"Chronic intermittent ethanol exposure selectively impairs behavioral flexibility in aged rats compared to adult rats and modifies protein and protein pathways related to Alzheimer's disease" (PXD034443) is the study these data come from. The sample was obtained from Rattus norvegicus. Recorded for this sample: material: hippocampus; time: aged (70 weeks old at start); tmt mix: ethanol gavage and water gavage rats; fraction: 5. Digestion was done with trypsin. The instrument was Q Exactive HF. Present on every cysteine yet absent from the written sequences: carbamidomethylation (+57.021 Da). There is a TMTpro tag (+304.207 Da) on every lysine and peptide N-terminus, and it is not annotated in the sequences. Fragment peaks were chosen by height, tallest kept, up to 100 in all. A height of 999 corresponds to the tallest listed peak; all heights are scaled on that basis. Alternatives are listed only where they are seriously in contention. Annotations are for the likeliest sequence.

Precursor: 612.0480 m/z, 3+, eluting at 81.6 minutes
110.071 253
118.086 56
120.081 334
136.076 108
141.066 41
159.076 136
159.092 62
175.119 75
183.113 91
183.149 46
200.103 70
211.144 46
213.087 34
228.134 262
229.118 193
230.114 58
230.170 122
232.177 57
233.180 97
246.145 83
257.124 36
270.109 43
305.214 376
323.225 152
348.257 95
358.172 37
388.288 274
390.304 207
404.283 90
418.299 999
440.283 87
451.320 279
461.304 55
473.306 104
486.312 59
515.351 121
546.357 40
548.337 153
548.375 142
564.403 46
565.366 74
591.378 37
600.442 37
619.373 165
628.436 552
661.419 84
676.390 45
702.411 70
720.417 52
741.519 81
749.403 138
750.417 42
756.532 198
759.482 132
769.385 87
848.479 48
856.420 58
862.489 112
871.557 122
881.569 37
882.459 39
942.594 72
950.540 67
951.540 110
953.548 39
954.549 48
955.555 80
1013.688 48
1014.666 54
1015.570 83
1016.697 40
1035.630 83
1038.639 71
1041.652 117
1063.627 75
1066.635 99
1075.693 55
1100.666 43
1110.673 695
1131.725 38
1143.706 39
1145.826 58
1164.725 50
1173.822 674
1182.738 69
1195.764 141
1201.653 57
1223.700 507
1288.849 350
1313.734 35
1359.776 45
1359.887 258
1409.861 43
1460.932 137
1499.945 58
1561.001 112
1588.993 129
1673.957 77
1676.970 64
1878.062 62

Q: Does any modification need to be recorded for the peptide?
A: The answer is yes: deamidation on N6.

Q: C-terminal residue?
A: Residue: valine (V).

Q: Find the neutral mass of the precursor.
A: Result 1833.122 Da; calc: (m/z − 1.00728) × 3.

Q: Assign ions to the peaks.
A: b1 418.299, b5 1173.822, b3 628.436, whole tag 305.214, b6 1288.849, y2-H2O 228.134, b7 1359.887, a1 390.304, internal-PLIK 756.532, y2-NH3 229.118, internal-KN(+0.98)A 619.373, b8 1460.932, b9^2 759.482, b10 1588.993, internal-PLIKN(+0.98) 871.557, b2 515.351, a10 1561.001, internal-IKN(+0.98) 661.419, y2 246.145, b4 741.519, internal-PLIKN(+0.98)A 942.594, a5 1145.826, b9-H2O 1499.945, internal-ATG 230.114, y1 118.086, internal-KN(+0.98)AT 720.417, internal-TGAQ 358.172, a3 600.442, internal-GAQ 257.124

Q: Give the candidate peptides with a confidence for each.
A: IPLIKN(+0.98)ATGAQV, 0.99

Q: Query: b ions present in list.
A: b1, b2, b3, b4, b5, b6, b7, b8, b9 and b10.

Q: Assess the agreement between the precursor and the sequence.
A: Error in ppm: 0.0 (calculated m/z 612.0480).